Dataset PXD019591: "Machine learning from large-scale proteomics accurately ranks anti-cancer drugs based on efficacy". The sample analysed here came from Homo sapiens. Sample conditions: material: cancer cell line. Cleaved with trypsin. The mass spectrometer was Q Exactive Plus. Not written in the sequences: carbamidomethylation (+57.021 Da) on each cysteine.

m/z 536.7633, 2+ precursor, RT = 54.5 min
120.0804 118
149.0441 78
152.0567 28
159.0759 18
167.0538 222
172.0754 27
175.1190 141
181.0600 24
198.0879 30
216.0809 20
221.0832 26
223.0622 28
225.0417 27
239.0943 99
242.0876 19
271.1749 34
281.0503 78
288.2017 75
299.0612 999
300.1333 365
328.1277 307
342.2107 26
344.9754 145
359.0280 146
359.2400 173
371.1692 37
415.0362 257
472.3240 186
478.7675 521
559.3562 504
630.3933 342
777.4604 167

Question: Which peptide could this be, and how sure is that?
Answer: QS(ph)FASLALR 0.99

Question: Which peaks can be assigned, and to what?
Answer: y1 +R (175.1190) | y2 +L (288.2017) | y3 +A (359.2400) | y4 +L (472.3240) | y5 +S (559.3562) | y6 +A (630.3933) | y7 +F (777.4604) | y2-NH3 (271.1749) | y3-NH3 (342.2107) | b2-H3PO4 (198.0879) | imm F (120.0804)

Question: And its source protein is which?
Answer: Ankyrin-3 (ANK3, Q12955), residues 1458 to 1466.